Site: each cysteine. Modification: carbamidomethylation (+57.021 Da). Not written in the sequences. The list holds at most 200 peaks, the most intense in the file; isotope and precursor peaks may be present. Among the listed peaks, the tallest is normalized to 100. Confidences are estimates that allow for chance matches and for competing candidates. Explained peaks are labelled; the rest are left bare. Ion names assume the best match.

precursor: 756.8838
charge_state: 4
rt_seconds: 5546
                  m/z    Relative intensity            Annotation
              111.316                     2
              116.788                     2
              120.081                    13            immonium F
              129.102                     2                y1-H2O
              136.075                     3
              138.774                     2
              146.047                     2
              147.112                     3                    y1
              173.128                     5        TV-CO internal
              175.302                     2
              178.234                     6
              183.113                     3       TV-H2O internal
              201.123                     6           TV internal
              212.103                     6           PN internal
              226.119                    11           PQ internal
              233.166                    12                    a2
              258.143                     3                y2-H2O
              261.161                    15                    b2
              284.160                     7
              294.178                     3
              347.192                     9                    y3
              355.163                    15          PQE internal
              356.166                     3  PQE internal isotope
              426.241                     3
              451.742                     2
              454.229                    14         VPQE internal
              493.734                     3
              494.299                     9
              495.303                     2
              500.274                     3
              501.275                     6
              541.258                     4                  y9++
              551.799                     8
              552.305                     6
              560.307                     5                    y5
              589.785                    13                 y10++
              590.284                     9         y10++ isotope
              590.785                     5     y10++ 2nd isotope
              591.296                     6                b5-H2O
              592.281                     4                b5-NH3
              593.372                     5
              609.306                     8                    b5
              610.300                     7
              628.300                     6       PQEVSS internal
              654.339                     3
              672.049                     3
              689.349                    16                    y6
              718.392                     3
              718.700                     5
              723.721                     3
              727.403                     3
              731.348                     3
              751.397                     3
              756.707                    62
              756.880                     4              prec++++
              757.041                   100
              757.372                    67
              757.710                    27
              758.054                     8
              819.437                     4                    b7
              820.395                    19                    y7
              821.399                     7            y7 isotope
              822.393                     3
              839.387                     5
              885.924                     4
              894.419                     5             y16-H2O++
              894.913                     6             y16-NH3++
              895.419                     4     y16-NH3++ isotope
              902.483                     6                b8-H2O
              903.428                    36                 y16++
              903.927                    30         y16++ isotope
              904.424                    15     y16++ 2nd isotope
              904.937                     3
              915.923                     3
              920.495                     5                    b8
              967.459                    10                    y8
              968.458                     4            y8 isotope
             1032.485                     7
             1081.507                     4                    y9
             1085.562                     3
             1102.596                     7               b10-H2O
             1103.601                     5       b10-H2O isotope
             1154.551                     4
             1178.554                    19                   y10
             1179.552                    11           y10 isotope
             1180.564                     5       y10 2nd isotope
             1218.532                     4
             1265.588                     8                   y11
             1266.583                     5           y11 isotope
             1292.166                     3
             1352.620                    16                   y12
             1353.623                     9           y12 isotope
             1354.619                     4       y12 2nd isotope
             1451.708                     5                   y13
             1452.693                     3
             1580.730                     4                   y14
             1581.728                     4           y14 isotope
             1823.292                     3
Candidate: LFNSFPITVTVPQEVSSPNFMENVAEK, very strong
Molecular formula: C137H210N32O43S | Theoretical neutral mass: 3023.4950 Da | Error: +3.7 ppm | Intensity explained: 52% | Order taken from the database: L1-F2, N3-F5, P6-I7, V9-V11, P12-Q13, N23-V24, A25-E26

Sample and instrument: Proteins were digested with trypsin. The measurements used Orbitrap Fusion Lumos as the mass spectrometer and HCD for fragmentation.